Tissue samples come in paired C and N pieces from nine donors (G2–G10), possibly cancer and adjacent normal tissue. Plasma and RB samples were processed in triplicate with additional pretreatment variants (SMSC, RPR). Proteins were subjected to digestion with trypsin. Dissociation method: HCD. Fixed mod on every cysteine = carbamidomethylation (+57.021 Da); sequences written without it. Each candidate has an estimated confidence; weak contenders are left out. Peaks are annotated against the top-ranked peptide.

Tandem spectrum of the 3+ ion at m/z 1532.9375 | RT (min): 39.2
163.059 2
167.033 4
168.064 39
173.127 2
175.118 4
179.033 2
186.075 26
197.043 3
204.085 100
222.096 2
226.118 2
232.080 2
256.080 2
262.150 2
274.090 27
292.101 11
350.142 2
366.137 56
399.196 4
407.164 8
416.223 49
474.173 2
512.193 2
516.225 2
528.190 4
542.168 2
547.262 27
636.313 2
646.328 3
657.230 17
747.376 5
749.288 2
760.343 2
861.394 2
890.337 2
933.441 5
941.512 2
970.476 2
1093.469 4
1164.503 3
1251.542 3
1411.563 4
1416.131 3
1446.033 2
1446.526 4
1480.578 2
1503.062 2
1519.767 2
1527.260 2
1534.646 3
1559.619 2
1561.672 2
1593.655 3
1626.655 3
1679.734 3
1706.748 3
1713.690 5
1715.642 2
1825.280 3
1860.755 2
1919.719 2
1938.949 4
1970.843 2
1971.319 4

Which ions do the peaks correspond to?
175.12  y1 +R
262.15  y2 +S
416.22  y4 +PG
547.26  y5 +M
646.33  y6 +V
747.38  y7 +T
933.44  y9 +GE
1093.47  y10 +C
1164.50  y11 +A
1251.54  y12 +S
1411.56  y13 +C
1626.66  y15 +SQ
1713.69  y16 +S
1860.76  y17 +F
1446.03  y25++
516.23  b5
760.34  b7 +PF
861.39  b8 +T
1480.58  b13
1593.66  b14 +L
1706.75  b15 +L
399.20  y4-NH3
1715.64  y30-H2O++
173.13  a2
1527.26  prec-NH3+++
749.29  int. PFTCQD
1446.53  y25++ isotope

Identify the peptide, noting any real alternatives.
1. SLADEPFTCQDSELLCNDCYCSAFSSQCSACGETVMPGSR, secure

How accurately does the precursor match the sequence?
The calculated m/z comes out at 1532.9422, for an error of -3.1 ppm.

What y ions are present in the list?
y1, y2, y4, y5, y6, y7, y9, y10, y11, y12, y13, y15, y16, y17 and y25.